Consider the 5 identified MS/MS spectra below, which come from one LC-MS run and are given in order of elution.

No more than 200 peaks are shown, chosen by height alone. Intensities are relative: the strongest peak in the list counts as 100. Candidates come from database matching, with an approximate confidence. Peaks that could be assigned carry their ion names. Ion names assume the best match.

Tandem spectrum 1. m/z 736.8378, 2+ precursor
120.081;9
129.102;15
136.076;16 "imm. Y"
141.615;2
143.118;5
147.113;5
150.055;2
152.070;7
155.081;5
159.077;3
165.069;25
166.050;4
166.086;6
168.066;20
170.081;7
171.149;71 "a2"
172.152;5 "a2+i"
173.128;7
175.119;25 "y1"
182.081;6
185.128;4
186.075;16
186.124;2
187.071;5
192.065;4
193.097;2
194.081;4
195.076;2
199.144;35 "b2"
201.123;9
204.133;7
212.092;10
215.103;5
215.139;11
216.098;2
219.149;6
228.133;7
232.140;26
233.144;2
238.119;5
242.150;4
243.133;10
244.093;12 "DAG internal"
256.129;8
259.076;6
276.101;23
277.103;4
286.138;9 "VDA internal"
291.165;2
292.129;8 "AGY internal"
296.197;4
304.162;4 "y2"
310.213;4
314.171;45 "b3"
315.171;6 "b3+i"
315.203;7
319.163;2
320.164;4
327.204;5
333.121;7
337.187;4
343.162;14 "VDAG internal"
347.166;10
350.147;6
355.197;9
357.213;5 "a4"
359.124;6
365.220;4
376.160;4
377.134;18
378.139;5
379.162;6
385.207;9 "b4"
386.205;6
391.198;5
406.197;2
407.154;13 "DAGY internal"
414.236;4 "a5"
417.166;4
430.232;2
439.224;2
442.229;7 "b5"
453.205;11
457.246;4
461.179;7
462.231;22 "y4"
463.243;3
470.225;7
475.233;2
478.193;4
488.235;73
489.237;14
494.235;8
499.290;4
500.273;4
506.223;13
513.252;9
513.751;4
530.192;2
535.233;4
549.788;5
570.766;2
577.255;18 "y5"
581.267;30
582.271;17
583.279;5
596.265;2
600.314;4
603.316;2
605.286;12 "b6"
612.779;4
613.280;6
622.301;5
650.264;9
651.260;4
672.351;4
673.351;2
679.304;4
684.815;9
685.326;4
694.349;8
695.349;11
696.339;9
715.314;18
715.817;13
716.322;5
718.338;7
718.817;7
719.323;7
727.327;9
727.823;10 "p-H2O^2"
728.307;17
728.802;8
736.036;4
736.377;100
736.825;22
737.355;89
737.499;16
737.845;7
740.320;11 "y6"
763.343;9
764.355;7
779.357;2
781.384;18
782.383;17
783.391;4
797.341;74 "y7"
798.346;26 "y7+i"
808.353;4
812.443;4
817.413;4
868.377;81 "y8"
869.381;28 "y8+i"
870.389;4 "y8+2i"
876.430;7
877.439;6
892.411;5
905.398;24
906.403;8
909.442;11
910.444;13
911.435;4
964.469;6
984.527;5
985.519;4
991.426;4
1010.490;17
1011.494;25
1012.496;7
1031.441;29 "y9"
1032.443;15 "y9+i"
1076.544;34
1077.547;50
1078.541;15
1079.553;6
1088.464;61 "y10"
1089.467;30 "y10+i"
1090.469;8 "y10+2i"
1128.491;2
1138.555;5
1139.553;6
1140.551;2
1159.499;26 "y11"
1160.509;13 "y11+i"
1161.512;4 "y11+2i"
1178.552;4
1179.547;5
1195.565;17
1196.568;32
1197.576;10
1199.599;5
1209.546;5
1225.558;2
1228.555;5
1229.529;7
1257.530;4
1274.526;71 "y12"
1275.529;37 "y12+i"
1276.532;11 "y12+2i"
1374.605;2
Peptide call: VVDAGYAGYDSAER - high
Theoretical neutral mass: 1471.6579 Da
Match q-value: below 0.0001

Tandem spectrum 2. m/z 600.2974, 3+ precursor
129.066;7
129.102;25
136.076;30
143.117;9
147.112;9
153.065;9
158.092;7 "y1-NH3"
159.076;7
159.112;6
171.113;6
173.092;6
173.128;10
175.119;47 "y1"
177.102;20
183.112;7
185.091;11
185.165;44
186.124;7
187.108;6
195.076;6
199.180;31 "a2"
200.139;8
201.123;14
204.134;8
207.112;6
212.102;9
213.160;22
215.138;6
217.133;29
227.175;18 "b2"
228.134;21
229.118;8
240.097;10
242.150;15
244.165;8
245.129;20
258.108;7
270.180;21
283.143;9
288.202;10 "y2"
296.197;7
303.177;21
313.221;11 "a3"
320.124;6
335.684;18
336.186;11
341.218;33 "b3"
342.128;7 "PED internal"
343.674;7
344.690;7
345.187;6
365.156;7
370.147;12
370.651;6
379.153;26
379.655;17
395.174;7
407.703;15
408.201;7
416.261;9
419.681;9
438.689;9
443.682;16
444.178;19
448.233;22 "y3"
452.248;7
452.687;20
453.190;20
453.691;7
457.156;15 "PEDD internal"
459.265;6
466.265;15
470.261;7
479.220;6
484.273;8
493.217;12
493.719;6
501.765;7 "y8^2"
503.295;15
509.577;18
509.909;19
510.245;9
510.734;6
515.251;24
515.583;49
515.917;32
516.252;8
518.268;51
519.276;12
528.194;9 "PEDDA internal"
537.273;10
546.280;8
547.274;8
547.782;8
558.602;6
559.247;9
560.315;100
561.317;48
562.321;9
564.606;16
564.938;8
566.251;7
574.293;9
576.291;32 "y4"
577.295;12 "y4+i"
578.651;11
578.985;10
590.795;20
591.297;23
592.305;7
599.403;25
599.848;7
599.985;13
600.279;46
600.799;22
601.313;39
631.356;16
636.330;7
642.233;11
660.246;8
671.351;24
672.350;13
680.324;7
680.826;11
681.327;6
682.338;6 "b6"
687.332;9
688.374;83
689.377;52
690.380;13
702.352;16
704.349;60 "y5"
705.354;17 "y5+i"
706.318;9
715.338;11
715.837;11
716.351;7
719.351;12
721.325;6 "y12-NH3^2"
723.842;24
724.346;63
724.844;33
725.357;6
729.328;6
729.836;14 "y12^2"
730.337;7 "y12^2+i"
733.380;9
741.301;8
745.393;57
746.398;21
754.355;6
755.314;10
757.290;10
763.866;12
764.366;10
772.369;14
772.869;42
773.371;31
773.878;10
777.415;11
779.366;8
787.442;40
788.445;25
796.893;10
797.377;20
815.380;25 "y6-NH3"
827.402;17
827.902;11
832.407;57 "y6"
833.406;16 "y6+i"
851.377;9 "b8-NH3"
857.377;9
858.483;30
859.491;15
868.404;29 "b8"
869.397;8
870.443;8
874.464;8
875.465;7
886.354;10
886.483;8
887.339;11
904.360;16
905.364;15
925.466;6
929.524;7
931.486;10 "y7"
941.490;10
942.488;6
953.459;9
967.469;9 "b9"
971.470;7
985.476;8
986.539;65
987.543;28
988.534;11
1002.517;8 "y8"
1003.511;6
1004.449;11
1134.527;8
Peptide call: LLNPEDDAVQQQC[Carbamidomethyl]LR - high
Theoretical neutral mass: 1797.8679 Da
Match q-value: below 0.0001

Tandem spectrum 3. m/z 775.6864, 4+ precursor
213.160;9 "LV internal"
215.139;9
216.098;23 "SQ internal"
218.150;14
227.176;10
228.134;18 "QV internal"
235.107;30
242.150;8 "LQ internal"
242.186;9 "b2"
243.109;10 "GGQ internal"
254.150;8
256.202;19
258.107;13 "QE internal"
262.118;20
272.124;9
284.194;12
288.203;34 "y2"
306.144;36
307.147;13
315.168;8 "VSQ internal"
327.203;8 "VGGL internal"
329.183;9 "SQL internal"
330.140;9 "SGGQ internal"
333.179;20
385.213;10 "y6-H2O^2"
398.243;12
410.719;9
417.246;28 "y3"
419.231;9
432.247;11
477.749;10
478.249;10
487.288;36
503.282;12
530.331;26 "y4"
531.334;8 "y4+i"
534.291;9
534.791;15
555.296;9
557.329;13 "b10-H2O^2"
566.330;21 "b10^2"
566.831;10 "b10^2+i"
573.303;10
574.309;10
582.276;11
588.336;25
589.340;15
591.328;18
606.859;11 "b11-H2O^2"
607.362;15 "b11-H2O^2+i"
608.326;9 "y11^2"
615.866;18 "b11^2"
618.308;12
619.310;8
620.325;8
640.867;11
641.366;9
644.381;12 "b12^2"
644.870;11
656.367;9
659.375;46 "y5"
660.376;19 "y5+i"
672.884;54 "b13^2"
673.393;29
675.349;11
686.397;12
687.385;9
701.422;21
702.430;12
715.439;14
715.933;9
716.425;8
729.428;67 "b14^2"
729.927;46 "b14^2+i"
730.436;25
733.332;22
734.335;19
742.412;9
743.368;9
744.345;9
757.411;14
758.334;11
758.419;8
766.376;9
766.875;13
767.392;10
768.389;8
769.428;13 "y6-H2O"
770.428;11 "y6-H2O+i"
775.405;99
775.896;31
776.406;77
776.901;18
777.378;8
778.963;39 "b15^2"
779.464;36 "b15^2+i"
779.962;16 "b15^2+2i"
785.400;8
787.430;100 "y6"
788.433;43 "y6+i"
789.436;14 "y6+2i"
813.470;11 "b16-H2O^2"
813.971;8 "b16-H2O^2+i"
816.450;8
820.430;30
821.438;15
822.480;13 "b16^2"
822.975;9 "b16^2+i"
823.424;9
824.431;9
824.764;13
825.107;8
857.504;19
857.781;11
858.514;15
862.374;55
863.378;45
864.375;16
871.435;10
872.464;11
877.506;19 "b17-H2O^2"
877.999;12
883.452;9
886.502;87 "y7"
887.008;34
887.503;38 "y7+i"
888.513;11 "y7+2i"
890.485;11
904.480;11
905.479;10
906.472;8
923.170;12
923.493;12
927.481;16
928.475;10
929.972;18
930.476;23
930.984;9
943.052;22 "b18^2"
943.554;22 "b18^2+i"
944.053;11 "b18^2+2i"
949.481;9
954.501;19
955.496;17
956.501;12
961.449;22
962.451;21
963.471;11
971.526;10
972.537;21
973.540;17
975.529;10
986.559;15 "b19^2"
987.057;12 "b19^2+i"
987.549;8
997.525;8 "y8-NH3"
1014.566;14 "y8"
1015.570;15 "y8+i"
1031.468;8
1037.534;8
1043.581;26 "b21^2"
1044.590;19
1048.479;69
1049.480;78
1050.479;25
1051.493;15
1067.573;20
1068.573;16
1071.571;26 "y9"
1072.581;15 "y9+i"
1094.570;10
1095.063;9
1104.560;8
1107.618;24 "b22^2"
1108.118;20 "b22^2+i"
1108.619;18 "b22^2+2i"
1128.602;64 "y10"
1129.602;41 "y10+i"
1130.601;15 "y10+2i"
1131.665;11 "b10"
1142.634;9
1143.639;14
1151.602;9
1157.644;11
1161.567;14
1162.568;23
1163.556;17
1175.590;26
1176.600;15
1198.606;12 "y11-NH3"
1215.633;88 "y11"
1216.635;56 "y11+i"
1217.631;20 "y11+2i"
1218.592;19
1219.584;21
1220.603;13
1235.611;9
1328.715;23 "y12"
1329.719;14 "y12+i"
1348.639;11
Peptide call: LKPHLQLAETVGGLVSQLSGGQVQELELR - high
Theoretical neutral mass: 3098.7088 Da
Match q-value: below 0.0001
Likely co-fragmented peptide: SFALTALAEAEGISVEDDAVDAK, charge 3, m/z 774.72; its peaks: 218.150: y2, 235.107: b2, 306.144: b3, 333.179: y3, 419.231: b4, 432.247: y4, 503.282: y5, 618.308: y6, 733.332: y7, 862.374: y8, 904.480: b9, 961.449: y9, 1048.479: y10, 1104.560: b11, 1161.567: y11, 1218.592: y12

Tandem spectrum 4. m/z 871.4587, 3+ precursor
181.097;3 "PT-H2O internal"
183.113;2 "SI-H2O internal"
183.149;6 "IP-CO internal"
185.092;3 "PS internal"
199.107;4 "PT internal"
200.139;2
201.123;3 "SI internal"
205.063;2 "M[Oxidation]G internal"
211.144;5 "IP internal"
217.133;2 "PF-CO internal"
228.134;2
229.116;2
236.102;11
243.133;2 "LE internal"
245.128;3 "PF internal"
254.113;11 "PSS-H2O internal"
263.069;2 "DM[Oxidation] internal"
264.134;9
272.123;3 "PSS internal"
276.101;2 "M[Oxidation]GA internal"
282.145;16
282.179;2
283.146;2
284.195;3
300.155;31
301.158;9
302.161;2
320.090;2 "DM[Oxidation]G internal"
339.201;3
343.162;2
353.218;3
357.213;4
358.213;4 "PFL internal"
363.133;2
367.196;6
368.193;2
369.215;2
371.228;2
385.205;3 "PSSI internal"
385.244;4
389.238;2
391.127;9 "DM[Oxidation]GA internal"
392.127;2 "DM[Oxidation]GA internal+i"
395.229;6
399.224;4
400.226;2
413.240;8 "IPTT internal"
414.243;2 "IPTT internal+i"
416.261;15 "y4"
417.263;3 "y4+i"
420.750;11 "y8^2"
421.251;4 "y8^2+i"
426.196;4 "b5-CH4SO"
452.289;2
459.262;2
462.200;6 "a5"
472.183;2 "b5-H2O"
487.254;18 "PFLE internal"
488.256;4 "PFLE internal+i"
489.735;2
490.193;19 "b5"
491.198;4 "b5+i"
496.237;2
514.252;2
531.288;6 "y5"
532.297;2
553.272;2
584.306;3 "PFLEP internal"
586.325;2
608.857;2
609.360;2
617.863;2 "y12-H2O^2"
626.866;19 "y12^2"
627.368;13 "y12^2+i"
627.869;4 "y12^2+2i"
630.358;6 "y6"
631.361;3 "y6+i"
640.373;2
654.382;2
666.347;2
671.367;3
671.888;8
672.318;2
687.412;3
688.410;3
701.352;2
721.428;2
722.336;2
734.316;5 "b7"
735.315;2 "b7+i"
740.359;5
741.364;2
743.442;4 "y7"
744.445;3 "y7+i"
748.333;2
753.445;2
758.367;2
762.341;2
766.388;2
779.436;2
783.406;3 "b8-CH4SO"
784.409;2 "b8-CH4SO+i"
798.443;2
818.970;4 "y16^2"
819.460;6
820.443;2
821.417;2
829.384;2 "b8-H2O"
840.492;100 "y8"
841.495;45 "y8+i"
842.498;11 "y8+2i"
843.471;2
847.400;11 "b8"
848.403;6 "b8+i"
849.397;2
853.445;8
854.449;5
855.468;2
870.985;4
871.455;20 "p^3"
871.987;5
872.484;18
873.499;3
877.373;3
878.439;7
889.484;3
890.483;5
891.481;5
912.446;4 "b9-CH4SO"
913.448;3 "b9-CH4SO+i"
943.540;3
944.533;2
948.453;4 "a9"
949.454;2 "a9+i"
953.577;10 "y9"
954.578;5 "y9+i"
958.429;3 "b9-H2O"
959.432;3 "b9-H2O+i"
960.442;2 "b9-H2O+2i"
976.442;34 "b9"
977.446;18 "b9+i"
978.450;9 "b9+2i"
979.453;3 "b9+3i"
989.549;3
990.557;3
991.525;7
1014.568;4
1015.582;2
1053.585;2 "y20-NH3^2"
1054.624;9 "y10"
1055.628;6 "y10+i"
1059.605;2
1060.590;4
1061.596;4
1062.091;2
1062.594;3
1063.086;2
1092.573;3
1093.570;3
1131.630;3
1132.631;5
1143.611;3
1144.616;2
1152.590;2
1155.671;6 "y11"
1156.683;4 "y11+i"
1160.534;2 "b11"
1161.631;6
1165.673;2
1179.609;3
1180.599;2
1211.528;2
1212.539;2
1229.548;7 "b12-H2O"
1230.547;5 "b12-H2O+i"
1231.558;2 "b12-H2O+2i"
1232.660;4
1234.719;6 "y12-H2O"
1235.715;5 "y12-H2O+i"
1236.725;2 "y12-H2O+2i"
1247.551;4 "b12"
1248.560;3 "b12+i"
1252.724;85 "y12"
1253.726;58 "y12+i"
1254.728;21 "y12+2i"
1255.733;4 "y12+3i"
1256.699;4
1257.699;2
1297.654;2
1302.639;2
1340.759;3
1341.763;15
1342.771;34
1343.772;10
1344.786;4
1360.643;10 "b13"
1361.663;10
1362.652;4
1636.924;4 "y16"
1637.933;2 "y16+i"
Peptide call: VDM[Oxidation]GAPFLEPSSIPTTLPLVDGLAR - high
Theoretical neutral mass: 2611.3567 Da
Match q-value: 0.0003
Likely co-fragmented peptide: GIEVPIAAVAMGAAVIEK, charge 2, m/z 870.00; its peaks: 300.155: b3, 389.238: y3, 399.224: b4, 609.360: b6, 889.484: y9, 1340.759: y14

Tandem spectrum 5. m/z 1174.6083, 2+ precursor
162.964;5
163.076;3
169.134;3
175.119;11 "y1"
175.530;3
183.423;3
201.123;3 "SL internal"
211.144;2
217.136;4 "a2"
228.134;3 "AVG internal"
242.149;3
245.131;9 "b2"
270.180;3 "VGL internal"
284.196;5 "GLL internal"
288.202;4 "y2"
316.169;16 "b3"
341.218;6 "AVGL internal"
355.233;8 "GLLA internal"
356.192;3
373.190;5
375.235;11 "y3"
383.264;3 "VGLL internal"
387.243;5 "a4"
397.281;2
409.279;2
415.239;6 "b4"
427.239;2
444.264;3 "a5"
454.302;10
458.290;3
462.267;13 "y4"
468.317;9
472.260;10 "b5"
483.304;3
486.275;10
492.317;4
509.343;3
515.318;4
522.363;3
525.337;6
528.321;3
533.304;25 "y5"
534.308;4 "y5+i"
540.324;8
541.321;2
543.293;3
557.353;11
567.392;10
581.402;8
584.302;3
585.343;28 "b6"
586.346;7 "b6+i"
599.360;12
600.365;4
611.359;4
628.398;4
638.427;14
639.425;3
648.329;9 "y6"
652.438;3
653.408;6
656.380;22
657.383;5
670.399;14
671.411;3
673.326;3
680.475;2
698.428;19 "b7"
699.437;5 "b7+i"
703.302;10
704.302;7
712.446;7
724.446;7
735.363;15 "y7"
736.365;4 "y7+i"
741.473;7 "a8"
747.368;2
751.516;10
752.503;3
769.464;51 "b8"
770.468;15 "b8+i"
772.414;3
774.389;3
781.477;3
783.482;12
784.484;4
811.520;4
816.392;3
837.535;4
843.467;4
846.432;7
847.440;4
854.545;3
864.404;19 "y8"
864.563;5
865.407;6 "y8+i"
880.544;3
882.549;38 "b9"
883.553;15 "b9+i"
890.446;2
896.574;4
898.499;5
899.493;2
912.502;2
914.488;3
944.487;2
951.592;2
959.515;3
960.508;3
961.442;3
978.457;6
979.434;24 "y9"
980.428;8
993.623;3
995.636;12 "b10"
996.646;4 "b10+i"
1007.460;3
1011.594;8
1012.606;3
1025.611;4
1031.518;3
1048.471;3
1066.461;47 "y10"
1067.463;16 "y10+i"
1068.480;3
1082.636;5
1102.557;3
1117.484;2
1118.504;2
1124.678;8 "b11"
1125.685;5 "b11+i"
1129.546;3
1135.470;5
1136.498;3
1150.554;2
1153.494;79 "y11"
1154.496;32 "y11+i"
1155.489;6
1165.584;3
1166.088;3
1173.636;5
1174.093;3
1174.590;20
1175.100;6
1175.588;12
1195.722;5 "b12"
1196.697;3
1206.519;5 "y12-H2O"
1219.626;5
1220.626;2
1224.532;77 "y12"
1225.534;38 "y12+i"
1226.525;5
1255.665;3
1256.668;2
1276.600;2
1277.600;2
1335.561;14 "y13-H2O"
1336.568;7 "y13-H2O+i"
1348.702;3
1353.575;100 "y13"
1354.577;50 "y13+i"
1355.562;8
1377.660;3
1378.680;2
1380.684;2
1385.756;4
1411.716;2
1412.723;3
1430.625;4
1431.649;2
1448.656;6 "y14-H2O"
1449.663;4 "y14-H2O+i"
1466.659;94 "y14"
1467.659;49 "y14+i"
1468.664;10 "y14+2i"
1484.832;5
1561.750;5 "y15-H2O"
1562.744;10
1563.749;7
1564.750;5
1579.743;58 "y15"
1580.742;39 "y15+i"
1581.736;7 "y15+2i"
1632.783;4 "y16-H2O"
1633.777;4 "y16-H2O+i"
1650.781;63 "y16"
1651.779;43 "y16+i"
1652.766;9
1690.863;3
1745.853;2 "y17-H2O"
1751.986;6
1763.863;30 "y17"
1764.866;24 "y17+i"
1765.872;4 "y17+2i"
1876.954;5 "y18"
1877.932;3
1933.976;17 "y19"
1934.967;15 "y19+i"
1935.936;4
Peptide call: LMAVGLLALLEASSDESDASSLR - high
Theoretical neutral mass: 2347.1941 Da
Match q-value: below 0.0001

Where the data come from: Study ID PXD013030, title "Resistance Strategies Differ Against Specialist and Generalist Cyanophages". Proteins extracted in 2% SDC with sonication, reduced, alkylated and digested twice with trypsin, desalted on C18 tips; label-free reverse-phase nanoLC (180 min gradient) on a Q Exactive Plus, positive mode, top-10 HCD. Experimental condition: organism: Synechococcus; treatment: cyanophage infection. Proteins were proteolysed with trypsin. Fragmentation technique: HCD.